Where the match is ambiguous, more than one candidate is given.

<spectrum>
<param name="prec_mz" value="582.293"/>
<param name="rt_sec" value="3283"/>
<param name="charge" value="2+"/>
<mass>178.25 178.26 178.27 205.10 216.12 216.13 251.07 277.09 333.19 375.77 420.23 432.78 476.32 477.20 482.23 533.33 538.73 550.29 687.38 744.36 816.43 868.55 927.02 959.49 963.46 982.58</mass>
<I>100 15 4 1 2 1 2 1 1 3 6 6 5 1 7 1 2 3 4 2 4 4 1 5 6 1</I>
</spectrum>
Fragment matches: 205.10 y1 +W, 333.19 y2 +K, 420.23 y3 +S, 687.38 y6 +GPL, 816.43 y7 +E, 963.46 y8 +M[Oxidation], 482.23 y8 2+, 477.20 b4, 744.36 b7 +GPL, 959.49 b9 +SK, 550.29 precursor-CH4SO 2+
Possible identities:
1. SIM[Oxidation]EGPLSKW	0.99
Modifications: oxidation on M3
Calculated mass: 1162.5692 Da
Bond coverage: 6 of 9
Protein: Oxysterol-binding protein-related protein 9 (OSBPL9, Q96SU4)
Protein positions: 3-12
Precursor neutral mass: 1162.571 Da
Residues the ladder does not order: S1-I2, G5-L7

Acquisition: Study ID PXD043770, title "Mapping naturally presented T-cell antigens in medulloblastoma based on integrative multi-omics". Organism: Homo sapiens. Immunopeptidomics atlas of medulloblastoma: HLA class I and class II peptides were immunoprecipitated from tumors of patients and sequenced by LC-MS/MS to find tumor-associated antigens, compared against a benign immunopeptidome database and integrated with transcriptomic and epigenetic data. Each tumor gives HLA class I and, for some, class II eluates, often with repeated injections. The sample: material: brain tumor tissue; clinical group: medulloblastoma; extract: HLA class I immunoprecipitation (W6/32). No protease was added before measurement. Mass spectrometer Orbitrap Fusion Lumos, fragmentation CID.